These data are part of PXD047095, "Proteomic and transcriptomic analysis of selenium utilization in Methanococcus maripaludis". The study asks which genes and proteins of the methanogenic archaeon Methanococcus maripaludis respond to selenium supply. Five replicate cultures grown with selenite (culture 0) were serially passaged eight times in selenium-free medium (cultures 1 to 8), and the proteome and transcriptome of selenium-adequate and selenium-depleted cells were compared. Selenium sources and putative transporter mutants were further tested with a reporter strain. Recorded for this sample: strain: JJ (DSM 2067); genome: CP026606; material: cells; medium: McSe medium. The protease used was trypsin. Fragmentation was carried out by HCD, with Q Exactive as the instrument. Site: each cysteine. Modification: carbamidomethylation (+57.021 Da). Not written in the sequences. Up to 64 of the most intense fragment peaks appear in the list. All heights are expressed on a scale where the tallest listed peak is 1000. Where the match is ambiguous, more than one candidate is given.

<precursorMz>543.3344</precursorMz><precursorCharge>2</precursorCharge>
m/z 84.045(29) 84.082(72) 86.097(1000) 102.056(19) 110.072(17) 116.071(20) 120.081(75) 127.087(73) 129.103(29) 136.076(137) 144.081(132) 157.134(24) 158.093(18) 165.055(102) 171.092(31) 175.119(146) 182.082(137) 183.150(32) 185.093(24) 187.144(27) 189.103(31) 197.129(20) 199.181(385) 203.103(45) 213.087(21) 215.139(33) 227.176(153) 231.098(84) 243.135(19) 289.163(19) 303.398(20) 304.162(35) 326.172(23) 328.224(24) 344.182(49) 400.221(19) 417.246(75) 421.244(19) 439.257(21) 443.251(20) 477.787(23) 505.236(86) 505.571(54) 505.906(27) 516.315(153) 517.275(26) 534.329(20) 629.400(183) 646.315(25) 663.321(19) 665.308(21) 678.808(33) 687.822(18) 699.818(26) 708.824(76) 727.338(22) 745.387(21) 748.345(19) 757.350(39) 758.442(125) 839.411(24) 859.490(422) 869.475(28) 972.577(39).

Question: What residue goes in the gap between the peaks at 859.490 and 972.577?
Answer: gap=113.087; residue=leucine or isoleucine (L/I); residue mass=113.084

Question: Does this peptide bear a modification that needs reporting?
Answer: No reportable modification.

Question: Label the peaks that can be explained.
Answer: y1 = 175.12, y2 = 304.16, y3 = 417.25, y4 = 516.32, y5 = 629.40, y6 = 758.44, y7 = 859.49, y8 = 972.58, b2 = 227.18, b3 = 328.22, y1-NH3 = 158.09, y3-NH3 = 400.22, y7-H2O²⁺ = 421.24, y8-H2O²⁺ = 477.79, b4-H2O = 439.26, a2 = 199.18, parent-H2O²⁺ = 534.33, int LT-CO = 187.14, int LT-H2O = 197.13, int TE-CO = 203.10, int TE-H2O = 213.09, int LT = 215.14, int TE = 231.10, int EI = 243.14, int LTE-H2O = 326.17, int LTE = 344.18, int TEIV = 443.25, imm(E-H2O) = 84.05, imm(L/I) = 86.10, imm(E) = 102.06

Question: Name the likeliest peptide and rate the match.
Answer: LLTEIVLER [99%]

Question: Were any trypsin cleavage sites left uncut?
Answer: There are none.

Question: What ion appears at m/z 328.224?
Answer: m/z: 328.224 | Ion: b3 | Description: the first 3 residues (LLT), charge 1+

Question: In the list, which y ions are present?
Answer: y1, y2, y3, y4, y5, y6, y7 and y8.